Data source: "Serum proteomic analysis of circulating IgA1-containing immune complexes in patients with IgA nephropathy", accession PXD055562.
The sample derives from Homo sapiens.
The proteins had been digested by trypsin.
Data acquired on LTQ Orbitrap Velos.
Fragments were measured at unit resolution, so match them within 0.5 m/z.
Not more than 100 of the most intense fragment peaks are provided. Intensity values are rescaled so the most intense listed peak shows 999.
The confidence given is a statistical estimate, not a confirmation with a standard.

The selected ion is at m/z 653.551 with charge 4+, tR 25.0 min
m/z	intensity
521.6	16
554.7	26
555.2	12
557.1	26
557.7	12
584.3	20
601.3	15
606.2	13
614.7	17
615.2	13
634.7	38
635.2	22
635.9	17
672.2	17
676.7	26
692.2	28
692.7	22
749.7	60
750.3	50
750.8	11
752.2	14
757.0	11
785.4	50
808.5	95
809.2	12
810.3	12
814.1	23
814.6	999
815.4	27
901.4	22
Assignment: AVGDKLPECEADDGCPKPPEIAHGY (prob. 0.90)
Modified residues: none
Backbone bonds with an ion: 5 of 24
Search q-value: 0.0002
Protein: Haptoglobin (HP, P00738)
Position in protein: 78-102
Taxon: Homo sapiens
Termini: one end was not made by the enzyme
What each peak is: b6 at 584.3, y12++ at 634.7, y15++ at 785.4, y23-H2O+++ at 808.5, y23+++ at 814.6, y17++ at 901.4